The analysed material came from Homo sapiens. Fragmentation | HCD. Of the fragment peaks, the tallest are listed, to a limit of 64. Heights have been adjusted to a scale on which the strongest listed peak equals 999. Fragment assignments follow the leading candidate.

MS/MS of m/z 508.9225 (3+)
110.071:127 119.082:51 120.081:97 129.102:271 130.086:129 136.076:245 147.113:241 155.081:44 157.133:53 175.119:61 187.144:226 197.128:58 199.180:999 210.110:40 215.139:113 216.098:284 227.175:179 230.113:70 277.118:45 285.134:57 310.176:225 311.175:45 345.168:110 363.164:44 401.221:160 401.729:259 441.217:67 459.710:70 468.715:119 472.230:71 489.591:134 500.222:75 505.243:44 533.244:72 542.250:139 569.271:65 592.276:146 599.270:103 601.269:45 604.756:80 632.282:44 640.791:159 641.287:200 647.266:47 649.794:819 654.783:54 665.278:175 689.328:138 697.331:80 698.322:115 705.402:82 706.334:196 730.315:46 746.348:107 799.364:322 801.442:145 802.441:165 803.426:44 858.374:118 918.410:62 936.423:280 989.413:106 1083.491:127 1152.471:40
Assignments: {"199.180": "a2+", "649.794": "y10++", "799.364": "y6+", "216.098": "internal-TN", "936.423": "y7+", "129.102": "y1-H2O+", "136.076": "imm. Y", "147.113": "y1+", "187.144": "internal-IT-CO", "310.176": "y2+", "641.287": "y10-NH3++", "706.334": "y11++", "227.175": "b2+", "640.791": "y10-H2O++", "542.250": "y8++", "130.086": "y1-NH3+", "1083.491": "y8+", "110.071": "imm. H", "468.715": "y7++", "698.322": "y5+", "215.139": "internal-IT", "599.270": "y9++", "120.081": "imm. F", "697.331": "y11-H2O++", "500.222": "internal-TNFH", "533.244": "y8-H2O++", "459.710": "y7-H2O++", "441.217": "y3+", "569.271": "y4+", "918.410": "y7-H2O+", "197.128": "internal-IT-H2O", "285.134": "internal-FH", "363.164": "internal-TNF"}
Plausible peptides:
* LITNFHTEQMYK (99%)
Error: +0.9 ppm | Bonds covered: 11 of 11 | Source protein: Actin-related protein 2/3 complex subunit 4 (ARPC4, P59998) | Measured neutral mass: 1523.746 Da